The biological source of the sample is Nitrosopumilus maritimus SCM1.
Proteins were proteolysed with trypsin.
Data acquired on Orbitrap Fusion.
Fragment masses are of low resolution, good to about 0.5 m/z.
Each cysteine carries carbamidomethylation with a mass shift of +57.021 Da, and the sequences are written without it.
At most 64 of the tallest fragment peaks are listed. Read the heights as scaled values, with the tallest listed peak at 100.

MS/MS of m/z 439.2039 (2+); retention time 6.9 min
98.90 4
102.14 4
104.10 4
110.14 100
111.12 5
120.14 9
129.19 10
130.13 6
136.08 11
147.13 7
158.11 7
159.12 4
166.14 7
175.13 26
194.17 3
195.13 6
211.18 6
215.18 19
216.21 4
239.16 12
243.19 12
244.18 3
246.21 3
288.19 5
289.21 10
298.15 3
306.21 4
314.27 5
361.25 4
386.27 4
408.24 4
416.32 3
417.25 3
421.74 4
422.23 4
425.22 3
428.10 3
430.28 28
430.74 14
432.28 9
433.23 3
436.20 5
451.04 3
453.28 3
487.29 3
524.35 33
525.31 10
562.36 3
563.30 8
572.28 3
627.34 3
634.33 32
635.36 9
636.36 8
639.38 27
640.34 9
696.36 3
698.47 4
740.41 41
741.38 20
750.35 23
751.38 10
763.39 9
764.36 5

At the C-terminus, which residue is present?
R (arginine).

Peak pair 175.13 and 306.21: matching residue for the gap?
The distance between the peaks is 131.08, which fits the residue mass of methionine (M), 131.04.

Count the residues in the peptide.
Its length is 7 residues.

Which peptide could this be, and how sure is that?
1. HTDAFMR (near certain)

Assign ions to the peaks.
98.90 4 ?
102.14 4 ?
104.10 4 immonium M
110.14 100 ?
111.12 5 ?
120.14 9 immonium F
129.19 10 ?
130.13 6 ?
136.08 11 ?
147.13 7 ?
158.11 7 y1-NH3
159.12 4 ?
166.14 7 ?
175.13 26 y1
194.17 3 ?
195.13 6 ?
211.18 6 a2
215.18 19 ?
216.21 4 ?
239.16 12 b2
243.19 12 ?
244.18 3 ?
246.21 3 ?
288.19 5 y2-H2O
289.21 10 y2-NH3
298.15 3 ?
306.21 4 y2
314.27 5 ?
361.25 4 ?
386.27 4 ?
408.24 4 ?
416.32 3 ?
417.25 3 ?
421.74 4 ?
422.23 4 ?
425.22 3 b4
428.10 3 ?
430.28 28 precursor-H2O^2
430.74 14 ?
432.28 9 ?
433.23 3 ?
436.20 5 ?
451.04 3 ?
453.28 3 y3
487.29 3 ?
524.35 33 y4
525.31 10 y4 isotope
562.36 3 ?
563.30 8 ?
572.28 3 b5
627.34 3 ?
634.33 32 ?
635.36 9 ?
636.36 8 ?
639.38 27 y5
640.34 9 y5 isotope
696.36 3 ?
698.47 4 ?
740.41 41 y6
741.38 20 y6 isotope
750.35 23 ?
751.38 10 ?
763.39 9 ?
764.36 5 ?

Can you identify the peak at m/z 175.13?
At m/z 175.13: y1, corresponding to the last residue (R), charge 1+.